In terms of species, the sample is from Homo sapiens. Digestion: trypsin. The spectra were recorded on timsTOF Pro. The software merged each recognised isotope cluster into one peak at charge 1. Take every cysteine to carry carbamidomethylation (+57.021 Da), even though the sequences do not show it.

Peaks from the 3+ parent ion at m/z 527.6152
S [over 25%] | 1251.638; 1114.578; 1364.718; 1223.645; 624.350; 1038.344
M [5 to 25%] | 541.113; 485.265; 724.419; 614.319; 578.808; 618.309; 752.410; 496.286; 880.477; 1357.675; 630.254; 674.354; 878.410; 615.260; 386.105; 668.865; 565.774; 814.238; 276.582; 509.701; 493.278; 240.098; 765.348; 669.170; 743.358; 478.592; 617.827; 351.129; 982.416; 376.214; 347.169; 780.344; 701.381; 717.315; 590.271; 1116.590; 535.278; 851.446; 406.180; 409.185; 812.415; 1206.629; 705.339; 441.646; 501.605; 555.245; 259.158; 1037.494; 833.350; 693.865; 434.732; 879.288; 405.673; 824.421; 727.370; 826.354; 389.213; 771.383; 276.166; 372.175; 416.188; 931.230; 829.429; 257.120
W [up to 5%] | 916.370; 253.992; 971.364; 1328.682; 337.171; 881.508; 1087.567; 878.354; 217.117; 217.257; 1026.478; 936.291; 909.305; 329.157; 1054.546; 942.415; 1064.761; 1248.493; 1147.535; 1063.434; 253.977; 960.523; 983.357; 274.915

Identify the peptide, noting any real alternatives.
RPLEQQQPHHIPT (98%)

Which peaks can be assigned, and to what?
y2 at 217.117, y6 at 701.381, y7 at 829.429, b4 at 496.286, b5 at 624.350, b6 at 752.410, b7 at 880.477, b9 at 1114.578, b10 at 1251.638, b11 at 1364.718, y7-NH3 at 812.415, b11-NH3++ at 674.354, a10 at 1223.645, int. PHHI at 485.265

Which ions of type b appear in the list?
b4, b5, b6, b7, b9, b10 and b11.

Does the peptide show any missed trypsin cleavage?
None present.

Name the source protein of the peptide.
LIM and SH3 domain protein 1 (LASP1, Q14847), residues 154 to 166.